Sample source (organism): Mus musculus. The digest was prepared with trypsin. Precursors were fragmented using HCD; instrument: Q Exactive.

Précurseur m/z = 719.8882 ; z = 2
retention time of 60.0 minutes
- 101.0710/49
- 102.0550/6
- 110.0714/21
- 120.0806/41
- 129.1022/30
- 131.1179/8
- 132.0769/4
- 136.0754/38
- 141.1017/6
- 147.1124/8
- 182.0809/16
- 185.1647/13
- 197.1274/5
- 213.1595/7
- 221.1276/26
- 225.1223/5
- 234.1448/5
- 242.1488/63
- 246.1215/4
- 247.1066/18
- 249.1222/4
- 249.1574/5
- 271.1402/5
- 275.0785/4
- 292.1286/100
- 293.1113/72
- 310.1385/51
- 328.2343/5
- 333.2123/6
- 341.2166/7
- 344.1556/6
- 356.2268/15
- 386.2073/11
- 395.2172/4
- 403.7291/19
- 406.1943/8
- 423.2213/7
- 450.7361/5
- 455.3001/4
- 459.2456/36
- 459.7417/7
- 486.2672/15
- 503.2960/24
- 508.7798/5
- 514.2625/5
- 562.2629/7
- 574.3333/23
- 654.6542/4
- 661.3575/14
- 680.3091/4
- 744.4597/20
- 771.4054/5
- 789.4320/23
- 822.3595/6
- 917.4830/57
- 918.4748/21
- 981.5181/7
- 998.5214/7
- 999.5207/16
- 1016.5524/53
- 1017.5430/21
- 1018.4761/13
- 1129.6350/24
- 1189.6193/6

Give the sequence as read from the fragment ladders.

The precursor ion (m/z 719.8882, charge 2+) has a neutral mass of 1437.762 Da.

Here is the y series, read from the C-terminus and starting from water plus a proton (19.018):
y1 182.0809: +163.0631 = Y
y2 310.1385: +128.0576 = Q
y3 423.2213: +113.0828 = L/I
Spacing between the final y ion and MH+: 1015.55 = unidentified residues

The b series is read from the N-terminus and starts from a proton (1.007):
b ion 356.2268: +355.2195 = unidentified residues
b ion 503.2960: +147.0692 = F
b ion 574.3333: +71.0373 = A
b ion 789.4320: +215.0987 = a gap that fits N + T, or Q + S (order open)
b ion 917.4830: +128.0510 = Q
b ion 1016.5524: +99.0694 = V
b ion 1129.6350: +113.0826 = L/I
Delta (MH+ - H2O - last b): 291.12 = a gap that fits Q + Y (order open)

Result: (355.2195 Da)FA(215.0987 Da)QVLQY, incomplete where a mass is shown. Mass does not tell L from I, so L stands for either.

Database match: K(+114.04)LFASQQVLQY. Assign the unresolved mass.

K(+114.04)L accounts for the 355.2195 gap (calc. 355.222).
SQ accounts for the 215.0987 gap (calc. 215.091).
Calculated mass 1437.762 Da; observed 1437.762 Da.

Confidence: 99%
Ion assignments: 101.07: imm(Q) | 120.08: imm(F) | 136.08: imm(Y) | 182.08: y1 | 185.16: int VL-CO | 213.16: int VL | 242.15: int LQ | 292.13: y2-H2O | 293.11: y2-NH3 | 310.14: y2 | 328.23: a2 | 341.22: int QVL | 344.16: int SQQ | 356.23: b2 | 386.21: b6-H2O²⁺ | 395.22: b6²⁺ | 406.19: y3-NH3 | 423.22: y3 | 450.74: b7-NH3²⁺ | 459.25: b7²⁺ | 486.27: b3-NH3 | 503.30: b3 | 508.78: b8²⁺ | 574.33: b4 | 771.41: b6-H2O | 789.43: b6 | 917.48: b7 | 918.47: y8-H2O | 999.52: b8-NH3 | 1016.55: b8 | 1129.64: b9